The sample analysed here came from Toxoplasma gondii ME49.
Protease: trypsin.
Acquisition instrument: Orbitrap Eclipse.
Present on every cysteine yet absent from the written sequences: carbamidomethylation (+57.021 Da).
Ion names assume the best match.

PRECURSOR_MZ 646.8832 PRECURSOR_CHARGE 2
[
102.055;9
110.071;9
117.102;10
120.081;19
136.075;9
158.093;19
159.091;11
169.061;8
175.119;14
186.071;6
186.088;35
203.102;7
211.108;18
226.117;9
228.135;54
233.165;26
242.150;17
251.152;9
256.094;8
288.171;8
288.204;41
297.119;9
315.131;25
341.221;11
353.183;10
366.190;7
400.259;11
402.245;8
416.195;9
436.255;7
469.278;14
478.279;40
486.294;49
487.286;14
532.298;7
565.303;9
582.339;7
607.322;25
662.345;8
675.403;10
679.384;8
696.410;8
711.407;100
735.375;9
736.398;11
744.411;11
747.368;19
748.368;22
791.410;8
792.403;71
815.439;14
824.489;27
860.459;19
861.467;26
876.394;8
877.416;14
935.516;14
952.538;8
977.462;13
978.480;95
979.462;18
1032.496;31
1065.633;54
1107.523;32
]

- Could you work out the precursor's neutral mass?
  Computed: 1291.752 Da. Method: (m/z − 1.00728) × 2.

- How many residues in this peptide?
  Peptide length = 11 residues.

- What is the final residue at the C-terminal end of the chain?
  Lysine, K.

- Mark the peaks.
    486.29 y(4)
  711.41 y(6)
  824.49 y(7)
  1065.63 y(9)
  228.14 b(2)
  341.22 b(3)
  469.28 b(4)
  935.52 y(8)-NH3
  211.11 b(2)-NH3
  436.26 IPQP internal
  565.30 PQPIE internal
  102.06 E immonium

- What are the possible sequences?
  VQLQIPQPIEK (confident, 99%)
Apparently also in the isolation window: HLNIPVADVTESEELNR/3 at m/z 646.00, with y(1) 175.12, b(2) 251.15, y(3) 402.25, b(4) 478.28, y(6) 747.37, b(8) 860.46, y(8) 977.46